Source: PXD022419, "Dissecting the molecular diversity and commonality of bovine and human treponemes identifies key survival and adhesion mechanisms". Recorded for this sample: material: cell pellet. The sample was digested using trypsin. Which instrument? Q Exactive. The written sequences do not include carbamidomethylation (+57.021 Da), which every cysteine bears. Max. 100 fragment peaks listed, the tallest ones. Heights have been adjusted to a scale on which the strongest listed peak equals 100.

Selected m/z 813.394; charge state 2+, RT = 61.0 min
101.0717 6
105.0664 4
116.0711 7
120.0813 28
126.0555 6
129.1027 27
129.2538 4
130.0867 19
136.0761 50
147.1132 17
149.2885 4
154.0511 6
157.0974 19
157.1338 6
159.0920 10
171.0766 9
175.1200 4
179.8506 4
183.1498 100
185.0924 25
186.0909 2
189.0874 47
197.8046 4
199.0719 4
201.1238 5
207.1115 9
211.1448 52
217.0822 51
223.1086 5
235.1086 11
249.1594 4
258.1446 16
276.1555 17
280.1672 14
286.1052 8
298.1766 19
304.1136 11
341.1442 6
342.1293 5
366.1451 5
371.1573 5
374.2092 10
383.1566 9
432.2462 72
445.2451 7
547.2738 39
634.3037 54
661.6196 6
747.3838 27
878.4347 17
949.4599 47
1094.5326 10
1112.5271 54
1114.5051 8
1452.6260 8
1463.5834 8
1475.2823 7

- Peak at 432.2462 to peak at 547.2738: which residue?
  Taking the difference yields 115.0276, in agreement with asparagine (N) with deamidation, residue mass 115.0269.

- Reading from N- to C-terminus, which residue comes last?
  Lysine [K].

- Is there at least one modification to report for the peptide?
  Yes. Present: deamidation on N11.

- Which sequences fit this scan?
  SESPIYAMLSN[+0.9840]GVEK, near certain, 99%

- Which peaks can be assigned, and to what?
  y1-H2O (129.1027), y1-NH3 (130.0867), immonium Y (136.0761), y1 (147.1132), int(GV) (157.0974), int(PI-CO) (183.1498), int(SP) (185.0924), a2 (189.0874), b2-H2O (199.0719), int(LS) (201.1238), int(YA-CO) (207.1115), int(PI) (211.1448), b2 (217.0822), int(YA) (235.1086), y2-H2O (258.1446), y2 (276.1555), int(SPI-H2O) (280.1672), b3-H2O (286.1052), int(SPI) (298.1766), b3 (304.1136), int(PIY) (374.2092), b4-H2O (383.1566), y4 (432.2462), int(PIYA) (445.2451), y5 (547.2738), y6 (634.3037), y7 (747.3838), y8 (878.4347), y9 (949.4599), y10-H2O (1094.5326), y10 (1112.5271)